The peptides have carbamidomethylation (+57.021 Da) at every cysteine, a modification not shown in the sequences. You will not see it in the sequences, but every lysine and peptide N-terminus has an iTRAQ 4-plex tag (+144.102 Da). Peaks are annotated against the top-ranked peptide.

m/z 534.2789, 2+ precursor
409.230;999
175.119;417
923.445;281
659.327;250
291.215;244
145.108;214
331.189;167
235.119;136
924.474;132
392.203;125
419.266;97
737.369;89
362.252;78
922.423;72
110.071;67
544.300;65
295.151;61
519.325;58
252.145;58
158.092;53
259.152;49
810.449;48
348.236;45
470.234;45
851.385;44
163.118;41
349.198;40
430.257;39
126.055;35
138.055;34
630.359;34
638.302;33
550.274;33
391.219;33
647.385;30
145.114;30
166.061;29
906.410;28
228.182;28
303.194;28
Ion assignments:
- y1 +R, 175.119
- y3 +PH, 409.230
- y5 +ND, 638.302
- y6 +V, 737.369
- b1 +W, 331.189
- b2 +V, 430.257
- b3 +N, 544.300
- b4 +D, 659.327
- y1-NH3, 158.092
- y2-NH3, 295.151
- y3-H2O, 391.219
- y3-NH3, 392.203
- a1, 303.194
- PH internal, 235.119
- immonium H, 110.071
- cleaved tag, 145.108
Peptide candidates:
1) WVNDPHR 99%
Modified residues: only the fixed ones; Formula: C45[13C]3H70N15[15N]O12; Monoisotopic mass: 1066.5430 Da; Matched intensity: 63%; Bonds covered: 5 of 6; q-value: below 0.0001; Protein match: Golgi phosphoprotein 3 (Golph3, Q9CRA5); Protein's organism: Mus musculus; Order not fixed by the main ion series: P5-H6

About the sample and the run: The sample material stems from Mus musculus. The sample: material: sperm; itraq mix: Cmtm4 knockout and wild type. The protein sample was treated with trypsin for digestion. Instrument used: Q Exactive.